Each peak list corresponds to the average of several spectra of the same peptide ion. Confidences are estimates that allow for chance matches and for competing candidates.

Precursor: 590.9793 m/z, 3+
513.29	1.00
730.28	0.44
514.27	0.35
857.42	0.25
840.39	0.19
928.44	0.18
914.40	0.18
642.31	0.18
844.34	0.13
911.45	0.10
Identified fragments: {"513.29": "y4", "514.27": "y4 13C", "642.31": "y5", "730.28": "b6", "840.39": "y7-NH3", "857.42": "y7", "911.45": "y8-NH3", "914.40": "b8", "928.44": "y8"}
Top hit: KLEDEDIANTEPIKR (prob. 0.90)
Molecular formula: C75H127N21O28 | Theoretical neutral mass: 1769.9159 Da | Matched intensity: 96%

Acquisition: The sample under study is from Zea mays. The technique used to fragment the peptides was HCD. Fragment m/z values are accurate only to about 0.5.